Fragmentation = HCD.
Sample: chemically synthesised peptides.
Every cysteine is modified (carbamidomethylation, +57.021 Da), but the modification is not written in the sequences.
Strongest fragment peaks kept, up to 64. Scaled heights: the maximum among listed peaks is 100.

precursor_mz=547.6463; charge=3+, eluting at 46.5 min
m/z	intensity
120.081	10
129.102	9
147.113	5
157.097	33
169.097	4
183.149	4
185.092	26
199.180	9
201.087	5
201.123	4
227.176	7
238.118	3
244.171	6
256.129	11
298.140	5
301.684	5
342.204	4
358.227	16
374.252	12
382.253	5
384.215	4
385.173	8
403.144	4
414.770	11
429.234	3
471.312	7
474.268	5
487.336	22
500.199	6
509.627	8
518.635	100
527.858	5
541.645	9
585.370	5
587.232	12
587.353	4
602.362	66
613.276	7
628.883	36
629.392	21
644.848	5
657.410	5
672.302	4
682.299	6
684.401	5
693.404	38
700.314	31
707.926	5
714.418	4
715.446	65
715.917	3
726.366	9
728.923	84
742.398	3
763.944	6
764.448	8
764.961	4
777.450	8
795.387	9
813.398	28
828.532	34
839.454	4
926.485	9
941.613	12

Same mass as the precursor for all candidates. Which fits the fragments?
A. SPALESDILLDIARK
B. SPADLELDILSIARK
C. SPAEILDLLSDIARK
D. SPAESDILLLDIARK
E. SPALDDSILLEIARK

Option D. Matched b and y ions per candidate: 20 for A, 11 for B, 15 for C, 25 for D and 9 for E.

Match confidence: confident
Peak identities:
129.102,y1-H2O
147.113,y1
157.097,a2
169.097,internal-PA
185.092,b2
199.180,internal-IL-CO
201.087,internal-AE
227.176,internal-IL
238.118,b3-H2O
244.171,y4 2+
256.129,b3
298.140,internal-PAE
301.684,y5 2+
342.204,internal-DIL
358.227,y6 2+
374.252,y3
385.173,b4
403.144,internal-AESD
414.770,y7 2+
429.234,internal-SDIL
471.312,y8 2+
487.336,y4
500.199,internal-PAESD
518.635,y14 3+
527.858,y9 2+
541.645,precursor-H2O 3+
585.370,y10 2+
587.232,b6
602.362,y5
628.883,y11 2+
682.299,b7-H2O
684.401,y12-H2O 2+
693.404,y12 2+
700.314,b7
715.446,y6
728.923,y13 2+
777.450,y14 2+
795.387,b8-H2O
813.398,b8
828.532,y7
926.485,b9
941.613,y8